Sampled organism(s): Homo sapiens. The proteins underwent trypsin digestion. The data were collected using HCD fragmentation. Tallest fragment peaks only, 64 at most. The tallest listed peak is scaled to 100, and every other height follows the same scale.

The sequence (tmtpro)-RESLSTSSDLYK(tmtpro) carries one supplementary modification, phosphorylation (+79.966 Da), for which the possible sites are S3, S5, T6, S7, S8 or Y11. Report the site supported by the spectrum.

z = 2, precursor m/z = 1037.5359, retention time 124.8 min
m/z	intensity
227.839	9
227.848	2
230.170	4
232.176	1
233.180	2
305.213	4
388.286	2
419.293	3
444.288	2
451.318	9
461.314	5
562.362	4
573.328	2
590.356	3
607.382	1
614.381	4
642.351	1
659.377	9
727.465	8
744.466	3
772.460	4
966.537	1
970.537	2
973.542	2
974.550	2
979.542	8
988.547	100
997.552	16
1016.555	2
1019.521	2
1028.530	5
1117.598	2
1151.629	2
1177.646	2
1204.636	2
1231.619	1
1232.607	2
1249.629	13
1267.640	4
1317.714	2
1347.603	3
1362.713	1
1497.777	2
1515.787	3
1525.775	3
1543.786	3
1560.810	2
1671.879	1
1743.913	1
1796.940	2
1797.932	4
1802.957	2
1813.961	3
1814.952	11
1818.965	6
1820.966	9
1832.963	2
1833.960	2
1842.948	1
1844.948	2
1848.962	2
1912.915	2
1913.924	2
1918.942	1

Site assignment: S3 ((tmtpro)-RES(ph)LSTSSDLYK(tmtpro)). Compatible with y8 at 1204.636 and y9 at 1317.714: S3. Not compatible: S5. Take y7 at 1117.598, y8 at 1204.636 and y9 at 1317.714: this evidence fits S3 and not T6. The ion evidence from y6 at 1016.555, y8 at 1204.636 and y9 at 1317.714 matches a modified S3 and not a modification on S7.

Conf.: almost certain, 99%
Peak labels: {"988.547": "precursor-H3PO4²⁺", "1249.629": "b9-H3PO4", "451.318": "y1", "727.465": "y3", "1028.530": "precursor-H2O²⁺", "461.314": "b1", "614.381": "y2", "562.362": "a2", "772.460": "b4-H3PO4", "305.213": "tag ion", "1525.775": "b11-H3PO4", "590.356": "b2", "1515.787": "y11-H3PO4", "1347.603": "b9", "1204.636": "y8", "1317.714": "y9", "1016.555": "y6", "573.328": "b2-NH3", "1117.598": "y7", "1362.713": "b10-H3PO4"}